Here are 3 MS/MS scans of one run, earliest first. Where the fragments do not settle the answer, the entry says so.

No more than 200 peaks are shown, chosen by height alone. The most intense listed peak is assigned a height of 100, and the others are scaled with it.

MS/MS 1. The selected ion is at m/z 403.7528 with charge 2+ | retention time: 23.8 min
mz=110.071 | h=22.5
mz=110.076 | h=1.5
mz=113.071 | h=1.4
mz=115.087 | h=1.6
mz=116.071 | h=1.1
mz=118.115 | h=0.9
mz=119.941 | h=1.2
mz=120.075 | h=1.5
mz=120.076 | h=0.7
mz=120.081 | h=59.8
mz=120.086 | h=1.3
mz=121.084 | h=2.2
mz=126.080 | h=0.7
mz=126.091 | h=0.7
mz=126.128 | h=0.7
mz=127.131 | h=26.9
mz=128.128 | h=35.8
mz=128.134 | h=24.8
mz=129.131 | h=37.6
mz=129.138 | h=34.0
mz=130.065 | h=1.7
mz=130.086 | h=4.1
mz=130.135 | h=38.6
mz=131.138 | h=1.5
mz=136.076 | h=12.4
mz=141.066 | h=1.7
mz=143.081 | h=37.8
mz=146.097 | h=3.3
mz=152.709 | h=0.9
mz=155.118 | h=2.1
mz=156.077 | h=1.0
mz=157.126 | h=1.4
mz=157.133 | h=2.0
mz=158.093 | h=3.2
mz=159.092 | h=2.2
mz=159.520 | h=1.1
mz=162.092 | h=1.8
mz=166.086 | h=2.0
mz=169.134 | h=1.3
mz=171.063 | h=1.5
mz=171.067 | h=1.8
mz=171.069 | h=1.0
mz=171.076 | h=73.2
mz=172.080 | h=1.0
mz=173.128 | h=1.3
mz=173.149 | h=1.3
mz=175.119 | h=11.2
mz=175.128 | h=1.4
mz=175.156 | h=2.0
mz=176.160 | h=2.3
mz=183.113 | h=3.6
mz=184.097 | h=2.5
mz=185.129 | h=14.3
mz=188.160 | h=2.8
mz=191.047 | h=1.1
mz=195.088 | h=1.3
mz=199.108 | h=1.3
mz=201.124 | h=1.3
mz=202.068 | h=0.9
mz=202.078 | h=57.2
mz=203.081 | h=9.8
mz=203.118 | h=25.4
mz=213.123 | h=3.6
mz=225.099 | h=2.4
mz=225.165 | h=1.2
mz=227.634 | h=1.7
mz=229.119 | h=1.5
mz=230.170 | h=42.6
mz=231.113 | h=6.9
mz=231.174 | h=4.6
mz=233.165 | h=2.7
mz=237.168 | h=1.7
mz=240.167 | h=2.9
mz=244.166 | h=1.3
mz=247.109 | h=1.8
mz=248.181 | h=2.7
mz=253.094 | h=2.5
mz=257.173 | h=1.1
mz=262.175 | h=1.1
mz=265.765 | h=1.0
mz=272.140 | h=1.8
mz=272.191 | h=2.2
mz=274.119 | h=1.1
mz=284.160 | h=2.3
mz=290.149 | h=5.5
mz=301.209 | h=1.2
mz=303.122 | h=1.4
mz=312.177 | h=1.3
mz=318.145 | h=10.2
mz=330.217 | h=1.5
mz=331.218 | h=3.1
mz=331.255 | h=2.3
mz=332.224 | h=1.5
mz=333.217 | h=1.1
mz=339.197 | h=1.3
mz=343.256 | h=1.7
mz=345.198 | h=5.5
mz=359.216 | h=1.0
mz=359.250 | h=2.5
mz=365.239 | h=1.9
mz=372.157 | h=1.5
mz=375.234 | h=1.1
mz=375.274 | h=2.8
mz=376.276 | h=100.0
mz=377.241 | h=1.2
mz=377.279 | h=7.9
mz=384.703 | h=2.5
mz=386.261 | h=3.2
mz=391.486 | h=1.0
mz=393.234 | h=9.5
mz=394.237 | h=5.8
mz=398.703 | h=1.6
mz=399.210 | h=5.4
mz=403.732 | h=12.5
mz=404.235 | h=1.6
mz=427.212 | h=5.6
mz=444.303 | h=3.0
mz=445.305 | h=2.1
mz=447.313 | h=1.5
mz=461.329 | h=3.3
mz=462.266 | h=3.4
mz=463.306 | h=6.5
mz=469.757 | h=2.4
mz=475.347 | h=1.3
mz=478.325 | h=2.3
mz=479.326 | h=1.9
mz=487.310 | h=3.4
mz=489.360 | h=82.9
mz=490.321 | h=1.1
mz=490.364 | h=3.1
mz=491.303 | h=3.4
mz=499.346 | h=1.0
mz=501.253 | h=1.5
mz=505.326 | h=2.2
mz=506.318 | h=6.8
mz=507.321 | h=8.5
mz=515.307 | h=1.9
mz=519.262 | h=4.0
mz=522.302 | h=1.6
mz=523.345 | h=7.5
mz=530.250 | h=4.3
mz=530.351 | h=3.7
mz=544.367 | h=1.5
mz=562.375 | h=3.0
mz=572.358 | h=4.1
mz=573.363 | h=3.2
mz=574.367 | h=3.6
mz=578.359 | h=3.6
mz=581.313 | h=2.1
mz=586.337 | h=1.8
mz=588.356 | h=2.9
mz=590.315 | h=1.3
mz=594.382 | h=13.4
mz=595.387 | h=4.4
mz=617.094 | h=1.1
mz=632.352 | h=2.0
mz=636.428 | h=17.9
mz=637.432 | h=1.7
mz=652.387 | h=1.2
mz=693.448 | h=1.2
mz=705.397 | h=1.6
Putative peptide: unidentified

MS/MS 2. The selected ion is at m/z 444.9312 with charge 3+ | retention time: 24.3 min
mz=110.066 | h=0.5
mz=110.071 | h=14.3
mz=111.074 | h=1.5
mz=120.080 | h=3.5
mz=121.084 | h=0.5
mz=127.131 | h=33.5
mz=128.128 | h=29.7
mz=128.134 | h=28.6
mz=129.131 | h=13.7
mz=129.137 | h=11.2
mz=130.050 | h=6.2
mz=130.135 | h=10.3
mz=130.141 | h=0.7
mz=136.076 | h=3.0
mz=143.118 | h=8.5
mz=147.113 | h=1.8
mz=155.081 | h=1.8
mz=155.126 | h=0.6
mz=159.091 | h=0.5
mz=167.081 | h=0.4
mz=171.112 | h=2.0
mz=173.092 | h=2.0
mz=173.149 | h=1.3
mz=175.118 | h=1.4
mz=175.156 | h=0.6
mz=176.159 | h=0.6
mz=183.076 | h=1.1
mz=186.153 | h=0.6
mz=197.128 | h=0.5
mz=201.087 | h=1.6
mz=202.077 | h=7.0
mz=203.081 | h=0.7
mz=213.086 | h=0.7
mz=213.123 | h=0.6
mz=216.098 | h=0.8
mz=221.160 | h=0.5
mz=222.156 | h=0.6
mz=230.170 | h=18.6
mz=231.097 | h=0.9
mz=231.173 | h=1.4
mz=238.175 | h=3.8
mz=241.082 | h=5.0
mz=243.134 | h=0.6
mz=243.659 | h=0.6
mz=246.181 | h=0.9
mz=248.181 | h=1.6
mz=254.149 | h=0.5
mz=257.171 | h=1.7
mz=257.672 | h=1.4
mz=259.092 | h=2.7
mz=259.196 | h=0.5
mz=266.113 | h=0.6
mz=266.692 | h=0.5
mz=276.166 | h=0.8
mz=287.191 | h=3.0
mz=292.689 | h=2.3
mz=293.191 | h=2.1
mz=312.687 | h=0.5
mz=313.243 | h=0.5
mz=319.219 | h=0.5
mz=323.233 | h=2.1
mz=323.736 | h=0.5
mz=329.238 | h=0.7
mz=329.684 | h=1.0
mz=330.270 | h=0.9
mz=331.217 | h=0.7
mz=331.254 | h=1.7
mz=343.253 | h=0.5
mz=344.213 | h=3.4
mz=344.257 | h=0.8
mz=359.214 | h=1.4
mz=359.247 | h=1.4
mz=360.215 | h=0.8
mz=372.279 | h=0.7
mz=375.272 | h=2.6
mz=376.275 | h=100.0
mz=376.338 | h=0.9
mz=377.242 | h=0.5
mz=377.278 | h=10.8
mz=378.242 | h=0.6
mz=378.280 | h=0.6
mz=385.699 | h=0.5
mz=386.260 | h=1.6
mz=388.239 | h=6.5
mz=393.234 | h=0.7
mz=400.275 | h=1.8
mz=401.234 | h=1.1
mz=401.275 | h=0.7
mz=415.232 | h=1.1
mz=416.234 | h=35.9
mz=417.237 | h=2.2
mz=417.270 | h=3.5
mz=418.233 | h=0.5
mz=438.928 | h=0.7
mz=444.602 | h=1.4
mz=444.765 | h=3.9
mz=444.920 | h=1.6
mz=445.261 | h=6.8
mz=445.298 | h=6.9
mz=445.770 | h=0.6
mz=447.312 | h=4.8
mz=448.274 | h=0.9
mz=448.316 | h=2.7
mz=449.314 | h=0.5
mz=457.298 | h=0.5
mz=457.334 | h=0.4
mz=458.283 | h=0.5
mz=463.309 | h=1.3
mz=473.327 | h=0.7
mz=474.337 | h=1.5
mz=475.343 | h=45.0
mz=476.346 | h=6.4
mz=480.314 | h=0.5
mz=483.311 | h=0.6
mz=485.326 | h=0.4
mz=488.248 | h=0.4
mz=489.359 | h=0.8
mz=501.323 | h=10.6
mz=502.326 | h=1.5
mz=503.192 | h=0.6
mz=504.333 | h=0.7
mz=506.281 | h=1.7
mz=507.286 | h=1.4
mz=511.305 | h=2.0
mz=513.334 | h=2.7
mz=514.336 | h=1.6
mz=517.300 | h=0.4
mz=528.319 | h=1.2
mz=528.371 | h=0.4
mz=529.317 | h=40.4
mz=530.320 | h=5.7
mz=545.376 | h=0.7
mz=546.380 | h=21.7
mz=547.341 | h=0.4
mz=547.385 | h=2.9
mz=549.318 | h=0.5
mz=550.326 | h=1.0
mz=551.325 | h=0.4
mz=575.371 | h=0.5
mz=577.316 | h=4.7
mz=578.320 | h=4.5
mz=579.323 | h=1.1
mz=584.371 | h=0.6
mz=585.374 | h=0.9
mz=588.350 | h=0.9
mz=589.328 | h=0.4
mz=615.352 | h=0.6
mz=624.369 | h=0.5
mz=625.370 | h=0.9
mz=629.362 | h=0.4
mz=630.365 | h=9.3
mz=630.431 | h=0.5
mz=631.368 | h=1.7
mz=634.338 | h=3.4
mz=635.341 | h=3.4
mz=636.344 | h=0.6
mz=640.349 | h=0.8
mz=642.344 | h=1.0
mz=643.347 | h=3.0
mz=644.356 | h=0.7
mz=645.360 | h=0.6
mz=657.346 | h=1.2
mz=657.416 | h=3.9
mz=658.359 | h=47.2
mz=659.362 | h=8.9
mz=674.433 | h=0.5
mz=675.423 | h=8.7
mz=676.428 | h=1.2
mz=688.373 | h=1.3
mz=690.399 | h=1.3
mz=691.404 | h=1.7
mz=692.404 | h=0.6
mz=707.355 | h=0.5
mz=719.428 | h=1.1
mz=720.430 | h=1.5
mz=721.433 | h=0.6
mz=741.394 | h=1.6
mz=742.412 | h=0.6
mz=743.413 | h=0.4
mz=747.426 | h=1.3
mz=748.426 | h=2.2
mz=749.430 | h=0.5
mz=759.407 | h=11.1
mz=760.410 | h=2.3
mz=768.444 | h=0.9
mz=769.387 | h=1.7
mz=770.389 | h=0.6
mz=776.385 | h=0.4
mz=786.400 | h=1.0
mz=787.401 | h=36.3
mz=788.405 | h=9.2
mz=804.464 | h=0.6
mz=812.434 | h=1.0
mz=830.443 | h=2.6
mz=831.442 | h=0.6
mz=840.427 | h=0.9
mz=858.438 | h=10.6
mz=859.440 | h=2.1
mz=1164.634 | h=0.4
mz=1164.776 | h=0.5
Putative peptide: [TMT6plex]-GELEEAVK[TMT6plex] (95%)
Modified residues: a TMT 6/10/11-plex tag on the N-terminus and a TMT 6/10/11-plex tag on K8; Order taken from the database: none
Fragment annotation: 127.131: reporter ion | 128.128: reporter ion | 128.134: reporter ion | 129.131: reporter ion | 129.137: reporter ion | 130.135: reporter ion | 130.141: reporter ion | 143.118: internal AV-CO | 171.112: internal AV | 173.092: internal EA-CO | 183.076: internal EA-H2O | 201.087: internal EA | 230.170: whole tag | 231.097: internal EE-CO | 231.173: whole tag iso1 | 238.175: y2++ | 241.082: internal EE-H2O | 243.134: internal EL | 259.092: internal EE | 259.196: a1 | 287.191: b1 | 359.247: y1-NH3 | 376.275: y1 | 377.278: y1 iso1 | 378.280: y1 iso2 | 388.239: a2 | 416.234: b2 | 417.237: b2 iso1 | 438.928: prec-H2O+++ | 457.334: y2-H2O | 475.343: y2 | 476.346: y2 iso1 | 501.323: a3 | 502.326: a3 iso1 | 511.305: b3-H2O | 528.371: y3-H2O | 529.317: b3 | 530.320: b3 iso1 | 546.380: y3 | 547.385: y3 iso1 | 630.365: a4 | 631.368: a4 iso1 | 640.349: b4-H2O | 657.416: y4-H2O | 658.359: b4 | 659.362: b4 iso1 | 675.423: y4 | 676.428: y4 iso1 | 759.407: a5 | 760.410: a5 iso1 | 769.387: b5-H2O | 770.389: b5-H2O iso1 | 787.401: b5 | 788.405: b5 iso1 | 804.464: y5 | 830.443: a6 | 831.442: a6 iso1 | 840.427: b6-H2O | 858.438: b6 | 859.440: b6 iso1

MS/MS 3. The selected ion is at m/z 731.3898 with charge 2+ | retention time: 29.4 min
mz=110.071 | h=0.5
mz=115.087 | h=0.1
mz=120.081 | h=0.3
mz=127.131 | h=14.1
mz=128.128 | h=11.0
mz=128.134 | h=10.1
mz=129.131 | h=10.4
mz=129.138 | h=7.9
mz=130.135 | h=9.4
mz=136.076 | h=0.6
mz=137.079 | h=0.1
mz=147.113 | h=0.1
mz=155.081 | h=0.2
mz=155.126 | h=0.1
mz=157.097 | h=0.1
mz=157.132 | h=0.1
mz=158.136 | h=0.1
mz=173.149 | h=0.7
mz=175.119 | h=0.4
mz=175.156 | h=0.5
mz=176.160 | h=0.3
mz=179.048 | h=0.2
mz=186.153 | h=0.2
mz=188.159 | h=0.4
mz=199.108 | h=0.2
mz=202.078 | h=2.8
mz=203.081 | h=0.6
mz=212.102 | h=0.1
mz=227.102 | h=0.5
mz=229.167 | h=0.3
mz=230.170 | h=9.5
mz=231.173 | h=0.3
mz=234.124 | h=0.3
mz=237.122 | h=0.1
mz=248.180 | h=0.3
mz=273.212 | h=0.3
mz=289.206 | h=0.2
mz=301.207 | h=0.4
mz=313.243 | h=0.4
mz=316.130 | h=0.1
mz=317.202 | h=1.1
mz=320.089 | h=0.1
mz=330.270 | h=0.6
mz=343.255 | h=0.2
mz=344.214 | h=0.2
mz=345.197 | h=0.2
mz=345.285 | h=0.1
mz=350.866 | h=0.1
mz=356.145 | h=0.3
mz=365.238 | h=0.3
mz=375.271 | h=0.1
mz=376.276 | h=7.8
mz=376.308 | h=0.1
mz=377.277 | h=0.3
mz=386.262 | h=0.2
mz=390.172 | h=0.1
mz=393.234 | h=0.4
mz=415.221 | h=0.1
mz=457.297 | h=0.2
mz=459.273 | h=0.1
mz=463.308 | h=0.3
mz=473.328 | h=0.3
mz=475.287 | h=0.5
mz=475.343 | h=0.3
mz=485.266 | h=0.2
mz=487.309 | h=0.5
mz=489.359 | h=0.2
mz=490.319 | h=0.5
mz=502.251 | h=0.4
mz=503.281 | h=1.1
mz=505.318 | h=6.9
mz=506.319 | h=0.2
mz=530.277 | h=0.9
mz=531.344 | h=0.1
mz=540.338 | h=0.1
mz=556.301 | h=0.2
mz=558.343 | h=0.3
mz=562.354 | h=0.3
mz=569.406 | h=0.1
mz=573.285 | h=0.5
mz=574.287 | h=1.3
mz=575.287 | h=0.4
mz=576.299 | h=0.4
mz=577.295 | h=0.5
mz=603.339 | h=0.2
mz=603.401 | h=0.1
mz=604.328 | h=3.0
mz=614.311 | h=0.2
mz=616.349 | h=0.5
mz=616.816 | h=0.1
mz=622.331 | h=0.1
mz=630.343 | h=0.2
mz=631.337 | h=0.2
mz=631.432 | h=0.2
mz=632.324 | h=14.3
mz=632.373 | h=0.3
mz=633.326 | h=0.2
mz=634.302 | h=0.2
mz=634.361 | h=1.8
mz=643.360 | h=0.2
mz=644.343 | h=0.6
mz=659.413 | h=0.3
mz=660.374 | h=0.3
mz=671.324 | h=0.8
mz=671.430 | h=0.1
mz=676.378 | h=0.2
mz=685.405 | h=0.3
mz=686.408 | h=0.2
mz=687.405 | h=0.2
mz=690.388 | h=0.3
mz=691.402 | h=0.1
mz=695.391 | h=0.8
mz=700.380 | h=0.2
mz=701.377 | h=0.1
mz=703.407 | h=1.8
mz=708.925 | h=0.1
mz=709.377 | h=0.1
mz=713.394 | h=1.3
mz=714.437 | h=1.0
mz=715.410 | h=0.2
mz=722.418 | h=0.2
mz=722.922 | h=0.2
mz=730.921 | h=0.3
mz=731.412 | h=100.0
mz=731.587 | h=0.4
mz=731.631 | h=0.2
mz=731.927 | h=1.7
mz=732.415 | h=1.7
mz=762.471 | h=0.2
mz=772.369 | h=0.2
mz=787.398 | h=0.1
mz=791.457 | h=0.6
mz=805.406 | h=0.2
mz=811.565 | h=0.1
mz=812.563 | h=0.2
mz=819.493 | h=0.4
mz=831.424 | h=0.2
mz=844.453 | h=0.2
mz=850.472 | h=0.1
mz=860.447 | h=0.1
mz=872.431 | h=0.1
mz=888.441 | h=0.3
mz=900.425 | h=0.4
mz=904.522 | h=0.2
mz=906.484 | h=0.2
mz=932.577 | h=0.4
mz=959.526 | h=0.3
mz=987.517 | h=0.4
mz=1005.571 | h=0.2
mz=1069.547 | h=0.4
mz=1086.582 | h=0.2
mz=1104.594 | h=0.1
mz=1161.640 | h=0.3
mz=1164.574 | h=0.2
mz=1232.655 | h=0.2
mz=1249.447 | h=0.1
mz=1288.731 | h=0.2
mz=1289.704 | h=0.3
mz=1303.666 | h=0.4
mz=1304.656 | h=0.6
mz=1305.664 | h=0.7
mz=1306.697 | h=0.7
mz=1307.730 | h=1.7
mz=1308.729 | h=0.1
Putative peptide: [TMT6plex]-YYDTQWK[TMT6plex] (70%)
Fragment annotation: 127.131: reporter ion | 128.128: reporter ion | 128.134: reporter ion | 129.131: reporter ion | 129.138: reporter ion | 130.135: reporter ion | 136.076: imm. Y | 137.079: imm. Y iso1 | 230.170: whole tag | 231.173: whole tag iso1 | 365.238: a1 | 376.276: y1 | 377.277: y1 iso1 | 393.234: b1 | 556.301: b2 | 562.354: y2 | 671.324: b3 | 772.369: b4 | 791.457: y4 | 872.431: a5 | 900.425: b5 | 906.484: y5 | 1069.547: y6

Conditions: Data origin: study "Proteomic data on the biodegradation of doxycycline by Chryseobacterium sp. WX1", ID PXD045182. Species of origin: Chryseobacterium sp. P567. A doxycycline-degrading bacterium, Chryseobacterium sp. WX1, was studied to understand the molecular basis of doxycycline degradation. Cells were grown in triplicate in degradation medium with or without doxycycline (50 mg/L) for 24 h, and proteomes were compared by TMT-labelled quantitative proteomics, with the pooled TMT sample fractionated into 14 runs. Cells lysed in 8 M urea/1% SDS with sonication, BCA quantified, reduced, alkylated, digested; peptides TMT-labelled, pooled, fractionated by high-pH C18 UPLC; fractions analysed on Orbitrap Exploris 480. Experimental condition: strain: WX1; material: cells; time: 24 h; medium: doxycycline degradation medium. Digested with trypsin. Note that the data were acquired on Orbitrap Exploris 480 with HCD fragmentation.